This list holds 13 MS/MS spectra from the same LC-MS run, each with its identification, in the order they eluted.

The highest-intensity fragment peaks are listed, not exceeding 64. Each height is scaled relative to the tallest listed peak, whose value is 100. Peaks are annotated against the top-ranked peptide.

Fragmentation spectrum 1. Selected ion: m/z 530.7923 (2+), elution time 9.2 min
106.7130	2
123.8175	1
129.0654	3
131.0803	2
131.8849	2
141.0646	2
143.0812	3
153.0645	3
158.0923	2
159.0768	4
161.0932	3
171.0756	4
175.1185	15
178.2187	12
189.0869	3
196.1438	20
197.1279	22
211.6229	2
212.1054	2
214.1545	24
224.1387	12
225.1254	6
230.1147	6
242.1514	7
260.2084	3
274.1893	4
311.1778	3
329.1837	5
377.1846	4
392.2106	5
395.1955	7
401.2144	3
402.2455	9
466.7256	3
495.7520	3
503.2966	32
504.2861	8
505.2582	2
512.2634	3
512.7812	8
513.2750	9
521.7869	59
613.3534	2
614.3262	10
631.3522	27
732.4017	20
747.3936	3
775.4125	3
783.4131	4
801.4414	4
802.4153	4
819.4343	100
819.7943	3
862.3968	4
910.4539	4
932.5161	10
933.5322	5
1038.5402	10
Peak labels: y7 (819.4343), precursor-H2O++ (521.7869), y4 (503.2966), y5 (631.3522), a2 (214.1545), y6 (732.4017), y1 (175.1185), b2-H2O (224.1387), y8 (932.5161), y5-NH3 (614.3262), y3 (402.2455), b2 (242.1514), b2-NH3 (225.1254), internal TQ (230.1147), b3 (329.1837), y2 (274.1893), y7-NH3 (802.4153), internal ST-H2O (171.0756), y7-H2O++ (401.2144), internal ST (189.0869), internal ST-CO (161.0932), y5-H2O (613.3534), y1-NH3 (158.0923), internal TQ-H2O (212.1054)
Likeliest peptide: QLSTQTQVR
Confidence: 0.99
Modifications: none
Theoretical neutral mass: 1059.5673 Da

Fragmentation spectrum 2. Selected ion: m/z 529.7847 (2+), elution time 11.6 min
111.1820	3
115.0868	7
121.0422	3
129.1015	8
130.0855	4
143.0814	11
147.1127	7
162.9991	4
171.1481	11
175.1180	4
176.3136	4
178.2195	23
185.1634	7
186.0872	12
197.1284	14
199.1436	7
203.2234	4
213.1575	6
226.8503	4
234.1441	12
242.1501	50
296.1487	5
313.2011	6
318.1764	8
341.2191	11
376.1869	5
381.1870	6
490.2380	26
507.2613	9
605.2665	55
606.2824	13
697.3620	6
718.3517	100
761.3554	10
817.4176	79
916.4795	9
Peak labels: y7 (718.3517), y8 (817.4176), y6 (605.2665), b3 (242.1501), y5 (490.2380), b4 (341.2191), internal VV-CO (171.1481), b2 (143.0814), y9 (916.4795), a2 (115.0868), internal VV (199.1436), y4 (376.1869), y1 (175.1180)
Likeliest peptide: AAVVIDNGSGR
Confidence: 0.99
Modifications: none
Theoretical neutral mass: 1057.5516 Da

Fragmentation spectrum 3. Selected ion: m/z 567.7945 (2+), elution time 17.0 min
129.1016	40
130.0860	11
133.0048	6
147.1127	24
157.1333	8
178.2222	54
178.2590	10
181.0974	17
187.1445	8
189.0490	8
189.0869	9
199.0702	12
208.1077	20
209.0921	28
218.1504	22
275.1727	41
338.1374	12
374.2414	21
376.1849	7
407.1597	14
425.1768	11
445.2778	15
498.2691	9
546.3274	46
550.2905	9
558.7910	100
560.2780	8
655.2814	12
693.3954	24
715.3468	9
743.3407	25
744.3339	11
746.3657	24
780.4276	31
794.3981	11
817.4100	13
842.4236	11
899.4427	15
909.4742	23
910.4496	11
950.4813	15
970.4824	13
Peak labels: precursor-H2O++ (558.7910), y6 (546.3274), y3 (275.1727), y1-H2O (129.1016), y8 (780.4276), b2-NH3 (209.0921), b7-H2O (743.3407), y7 (693.3954), y1 (147.1127), y9 (909.4742), y2 (218.1504), y4 (374.2414), b2-H2O (208.1077), y5 (445.2778), b3-NH3 (338.1374), y1-NH3 (130.0860)
Likeliest peptide: QPESFTAVGAK
Confidence: 0.99
Modifications: none
Theoretical neutral mass: 1133.5717 Da

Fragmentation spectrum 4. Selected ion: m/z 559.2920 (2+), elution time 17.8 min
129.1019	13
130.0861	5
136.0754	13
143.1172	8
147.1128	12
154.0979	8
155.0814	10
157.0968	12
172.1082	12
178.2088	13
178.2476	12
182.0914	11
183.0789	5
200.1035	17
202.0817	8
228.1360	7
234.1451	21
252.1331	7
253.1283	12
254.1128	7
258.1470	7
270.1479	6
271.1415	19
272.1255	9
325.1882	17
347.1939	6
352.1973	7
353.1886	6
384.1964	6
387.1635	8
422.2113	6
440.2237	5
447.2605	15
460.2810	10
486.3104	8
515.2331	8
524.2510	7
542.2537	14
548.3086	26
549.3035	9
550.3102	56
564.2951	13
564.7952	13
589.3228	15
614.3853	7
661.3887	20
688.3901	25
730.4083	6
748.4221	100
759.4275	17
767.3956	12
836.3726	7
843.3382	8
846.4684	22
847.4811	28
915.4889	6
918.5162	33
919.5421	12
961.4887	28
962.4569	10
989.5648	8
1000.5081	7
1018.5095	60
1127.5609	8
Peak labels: y10 (1018.5095), y9 (961.4887), y6 (688.3901), y8 (846.4684), y7 (759.4275), y5 (589.3228), a2 (129.1019), y1 (147.1128), b2 (157.0968), y4 (460.2810), b3 (272.1255), y2-H2O (258.1470), b3-H2O (254.1128), y10-H2O (1000.5081), y3 (347.1939), y1-NH3 (130.0861)
Likeliest peptide: VGDSAVELAEK
Confidence: 0.99
Modifications: none
Theoretical neutral mass: 1116.5663 Da

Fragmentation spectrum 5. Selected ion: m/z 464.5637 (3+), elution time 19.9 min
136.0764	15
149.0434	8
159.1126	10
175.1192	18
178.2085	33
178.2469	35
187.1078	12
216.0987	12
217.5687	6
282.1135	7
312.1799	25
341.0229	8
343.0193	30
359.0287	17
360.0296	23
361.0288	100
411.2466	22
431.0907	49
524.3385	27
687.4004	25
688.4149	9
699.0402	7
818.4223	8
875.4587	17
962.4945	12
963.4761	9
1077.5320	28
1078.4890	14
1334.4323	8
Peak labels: y9 (1077.5320), y4 (524.3385), y2 (312.1799), y5 (687.4004), y3 (411.2466), y1 (175.1192), y7 (875.4587), immonium Y (136.0764), b2 (187.1078), y8 (962.4945), a2 (159.1126), y6 (818.4223)
Likeliest peptide: VSQDSGMYLVHR
Confidence: 0.99
Modifications: none
Theoretical neutral mass: 1390.6663 Da

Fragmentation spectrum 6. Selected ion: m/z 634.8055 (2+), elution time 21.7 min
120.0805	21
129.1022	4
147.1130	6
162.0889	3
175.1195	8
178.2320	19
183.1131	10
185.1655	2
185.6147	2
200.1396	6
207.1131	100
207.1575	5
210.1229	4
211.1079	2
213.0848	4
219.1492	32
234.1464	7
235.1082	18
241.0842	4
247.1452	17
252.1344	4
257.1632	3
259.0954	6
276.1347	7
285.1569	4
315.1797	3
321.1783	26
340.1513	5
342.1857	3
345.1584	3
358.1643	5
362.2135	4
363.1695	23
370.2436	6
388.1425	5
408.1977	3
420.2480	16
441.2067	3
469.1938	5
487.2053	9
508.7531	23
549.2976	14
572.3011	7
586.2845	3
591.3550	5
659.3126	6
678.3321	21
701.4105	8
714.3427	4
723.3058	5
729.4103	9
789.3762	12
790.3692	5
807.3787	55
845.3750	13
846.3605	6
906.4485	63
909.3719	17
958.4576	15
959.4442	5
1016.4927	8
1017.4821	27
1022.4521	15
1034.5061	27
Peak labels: a2 (207.1131), y8 (906.4485), y7 (807.3787), y9 (1034.5061), y9-NH3 (1017.4821), y3 (321.1783), b3 (363.1695), y9-H2O++ (508.7531), immonium F (120.0805), y6 (678.3321), b2 (235.1082), y4 (420.2480), y5 (549.2976), y7-H2O (789.3762), internal VEEE (487.2053), y9-H2O (1016.4927), y2 (234.1464), internal FQ (276.1347), internal EE (259.0954), y1 (147.1130), internal VEE (358.1643), internal VEE-H2O (340.1513), y1-H2O (129.1022), internal EE-H2O (241.0842), b3-H2O (345.1584)
Likeliest peptide: SFQVEEEVSSK
Confidence: 0.99
Modifications: none
Theoretical neutral mass: 1267.5932 Da

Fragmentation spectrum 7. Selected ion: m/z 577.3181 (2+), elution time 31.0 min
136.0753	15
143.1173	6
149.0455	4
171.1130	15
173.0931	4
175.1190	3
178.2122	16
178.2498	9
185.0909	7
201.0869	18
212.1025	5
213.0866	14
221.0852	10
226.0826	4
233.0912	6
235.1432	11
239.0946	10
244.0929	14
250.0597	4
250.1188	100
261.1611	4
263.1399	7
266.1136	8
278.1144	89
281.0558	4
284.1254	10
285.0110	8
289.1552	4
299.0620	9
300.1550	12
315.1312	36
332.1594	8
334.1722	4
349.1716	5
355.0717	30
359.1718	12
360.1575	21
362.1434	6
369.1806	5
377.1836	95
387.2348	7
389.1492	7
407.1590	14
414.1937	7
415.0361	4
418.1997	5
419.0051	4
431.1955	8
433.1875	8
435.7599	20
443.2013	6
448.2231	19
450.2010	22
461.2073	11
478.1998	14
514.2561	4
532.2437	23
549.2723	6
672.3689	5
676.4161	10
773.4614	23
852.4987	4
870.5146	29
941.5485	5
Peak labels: y8 (870.5146), y7 (773.4614), y8++ (435.7599), immonium Y (136.0753), b2 (213.0866), y6 (676.4161), b3 (284.1254), b3-H2O (266.1136), a2 (185.0909), y7++ (387.2348), y9 (941.5485)
Likeliest peptide: DPAPPPVGYLK
Confidence: 0.90
Modifications: none
Theoretical neutral mass: 1152.6179 Da

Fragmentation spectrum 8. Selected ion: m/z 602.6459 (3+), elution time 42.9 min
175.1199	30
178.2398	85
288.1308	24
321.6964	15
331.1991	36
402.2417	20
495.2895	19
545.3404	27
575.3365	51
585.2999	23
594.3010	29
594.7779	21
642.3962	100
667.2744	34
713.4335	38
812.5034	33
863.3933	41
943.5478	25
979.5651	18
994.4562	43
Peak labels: y6 (642.3962), b9 (863.3933), y7 (713.4335), b7 (667.2744), y8 (812.5034), y1 (175.1199), y5 (545.3404), y9 (943.5478)
Likeliest peptide: NPPDGGEPVMVAPLVSAR
Confidence: 0.90
Modifications: none
Theoretical neutral mass: 1804.9142 Da

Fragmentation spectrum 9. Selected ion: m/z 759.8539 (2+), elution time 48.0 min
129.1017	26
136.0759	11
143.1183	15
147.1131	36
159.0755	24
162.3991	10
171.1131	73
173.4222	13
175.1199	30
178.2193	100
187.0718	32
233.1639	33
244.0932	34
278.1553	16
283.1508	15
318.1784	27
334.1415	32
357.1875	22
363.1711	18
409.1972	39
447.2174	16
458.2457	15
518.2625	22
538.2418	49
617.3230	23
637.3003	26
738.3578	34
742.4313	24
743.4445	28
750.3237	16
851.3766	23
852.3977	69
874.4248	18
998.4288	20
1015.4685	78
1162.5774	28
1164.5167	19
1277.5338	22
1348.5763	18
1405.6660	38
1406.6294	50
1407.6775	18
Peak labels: y8 (1015.4685), b2 (171.1131), y7 (852.3977), y4 (538.2418), y3 (409.1972), y1 (147.1131), internal GAD (244.0932), y6 (738.3578), internal AD (187.0718), internal ADF (334.1415), y1-H2O (129.1017), y5 (637.3003), internal AD-CO (159.0755), y10 (1277.5338), y8-NH3 (998.4288), y11 (1348.5763), y2 (278.1553), a2 (143.1183), immonium Y (136.0759)
Likeliest peptide: IGADFYNTVEMMK
Confidence: 0.99
Modifications: none
Theoretical neutral mass: 1517.6894 Da

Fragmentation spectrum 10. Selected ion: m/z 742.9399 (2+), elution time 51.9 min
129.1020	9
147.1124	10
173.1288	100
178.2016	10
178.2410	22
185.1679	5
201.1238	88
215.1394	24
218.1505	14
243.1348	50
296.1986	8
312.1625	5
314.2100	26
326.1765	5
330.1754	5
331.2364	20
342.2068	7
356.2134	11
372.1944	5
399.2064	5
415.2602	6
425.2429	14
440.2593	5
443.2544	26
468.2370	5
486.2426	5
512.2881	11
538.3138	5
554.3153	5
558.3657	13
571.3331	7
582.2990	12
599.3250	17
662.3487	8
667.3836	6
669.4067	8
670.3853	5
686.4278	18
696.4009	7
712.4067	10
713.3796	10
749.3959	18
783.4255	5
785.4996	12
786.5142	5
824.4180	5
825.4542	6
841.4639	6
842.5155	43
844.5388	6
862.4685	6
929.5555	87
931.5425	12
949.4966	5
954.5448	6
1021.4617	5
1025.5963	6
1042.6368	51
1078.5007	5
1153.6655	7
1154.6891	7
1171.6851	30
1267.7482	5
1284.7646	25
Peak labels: a2 (173.1288), b2 (201.1238), y9 (929.5555), y10 (1042.6368), internal LE (243.1348), y8 (842.5155), y11 (1171.6851), b4 (443.2544), b3 (314.2100), y12 (1284.7646), internal LE-CO (215.1394), y3 (331.2364), y6 (686.4278), b4-H2O (425.2429), y2 (218.1505), y5 (558.3657), y7 (785.4996), y1 (147.1124), y1-H2O (129.1020), b3-H2O (296.1986), y6-NH3 (669.4067), y11-H2O (1153.6655), internal VLE (342.2068), y10-NH3 (1025.5963), a4 (415.2602), b12 (1267.7482), internal SGVQ (372.1944)
Likeliest peptide: TVLELSGVQNILAK
Confidence: 0.99
Modifications: none
Theoretical neutral mass: 1483.8610 Da

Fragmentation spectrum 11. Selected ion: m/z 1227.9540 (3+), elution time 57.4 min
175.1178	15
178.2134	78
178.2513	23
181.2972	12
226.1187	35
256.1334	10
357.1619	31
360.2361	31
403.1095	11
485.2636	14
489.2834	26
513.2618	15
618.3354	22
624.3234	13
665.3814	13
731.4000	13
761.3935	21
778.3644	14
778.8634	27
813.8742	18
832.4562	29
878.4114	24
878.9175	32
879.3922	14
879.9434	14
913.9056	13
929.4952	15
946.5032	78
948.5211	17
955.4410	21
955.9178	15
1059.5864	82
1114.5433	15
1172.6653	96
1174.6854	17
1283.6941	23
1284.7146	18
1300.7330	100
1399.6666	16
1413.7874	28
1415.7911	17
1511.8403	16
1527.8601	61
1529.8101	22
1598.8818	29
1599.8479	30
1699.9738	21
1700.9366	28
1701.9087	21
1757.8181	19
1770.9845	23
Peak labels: y11 (1300.7330), y10 (1172.6653), y9 (1059.5864), y8 (946.5032), y13 (1527.8601), internal PGA (226.1187), internal PGAM (357.1619), y3 (360.2361), y7 (832.4562), y14 (1598.8818), y12 (1413.7874), y4 (489.2834), y16 (1770.9845), y11-NH3 (1283.6941), y1 (175.1178), y6 (731.4000), internal PGIHFL (665.3814)
Likeliest peptide: GVPGAMPGIHFLSGGMSDAEATANLQLLNTLEEGKR
Confidence: 0.90
Modifications: none
Theoretical neutral mass: 3680.8291 Da

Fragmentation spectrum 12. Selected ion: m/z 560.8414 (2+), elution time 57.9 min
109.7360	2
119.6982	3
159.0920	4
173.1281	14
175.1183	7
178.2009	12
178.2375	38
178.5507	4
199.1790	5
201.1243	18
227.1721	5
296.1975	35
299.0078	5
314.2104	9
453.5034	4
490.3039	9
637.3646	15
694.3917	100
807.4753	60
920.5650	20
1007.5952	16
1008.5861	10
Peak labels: y6 (694.3917), y7 (807.4753), b3-H2O (296.1975), y8 (920.5650), b2 (201.1243), y9 (1007.5952), y5 (637.3646), a2 (173.1281), y4 (490.3039), b3 (314.2104), y1 (175.1183)
Likeliest peptide: LSLLGFTLTR
Confidence: 0.99
Modifications: none
Theoretical neutral mass: 1119.6652 Da

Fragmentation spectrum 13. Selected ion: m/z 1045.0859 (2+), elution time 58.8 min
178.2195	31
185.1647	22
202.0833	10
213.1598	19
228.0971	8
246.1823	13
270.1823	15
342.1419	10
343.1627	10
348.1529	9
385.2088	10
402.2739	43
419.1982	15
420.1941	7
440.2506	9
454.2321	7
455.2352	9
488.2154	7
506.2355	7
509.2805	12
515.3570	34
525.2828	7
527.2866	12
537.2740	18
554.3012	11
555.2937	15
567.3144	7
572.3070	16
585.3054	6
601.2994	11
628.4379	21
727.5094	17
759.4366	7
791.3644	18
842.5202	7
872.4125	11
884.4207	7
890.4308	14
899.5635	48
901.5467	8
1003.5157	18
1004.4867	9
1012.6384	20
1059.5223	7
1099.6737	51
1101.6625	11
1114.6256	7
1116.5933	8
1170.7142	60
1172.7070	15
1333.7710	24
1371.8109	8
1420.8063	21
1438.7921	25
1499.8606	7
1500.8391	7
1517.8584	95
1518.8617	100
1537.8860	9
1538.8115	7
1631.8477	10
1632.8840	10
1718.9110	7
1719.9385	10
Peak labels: y15 M+1 (1518.8617), y15 (1517.8584), y12 (1170.7142), y11 (1099.6737), y9 (899.5635), y4 (402.2739), y5 (515.3570), y13 (1333.7710), a2 (185.1647), y14 (1420.8063), y6 (628.4379), y10 (1012.6384), b2 (213.1598), y7 (727.5094), b6 (572.3070), b3 (270.1823), y2 (246.1823), b6-H2O (554.3012), internal IGDV (385.2088), internal SN (202.0833), b5-H2O (440.2506), y15++ (759.4366), y15-NH3 (1500.8391), y15-H2O (1499.8606), y8 (842.5202), b11-H2O (1059.5223), y17 (1718.9110)
Likeliest peptide: VLGTSNPSYASIGDVIIGVVK
Confidence: 0.99
Modifications: none
Theoretical neutral mass: 2088.1467 Da

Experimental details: Sample source (organism): Pyropia haitanensis. The study asks how the intertidal red alga Neoporphyra haitanensis responds at the protein level to desiccation and rehydration cycling. Thalli were air-dried to set relative water contents and then rehydrated. These runs compare fully hydrated thalli with thalli dried to 5% relative water content, using label-free proteomics. Conditions of this sample: material: thalli; treatment: hydrated (control). Proteins were subjected to digestion with trypsin. Instrument = Orbitrap Fusion Lumos; fragmentation = HCD.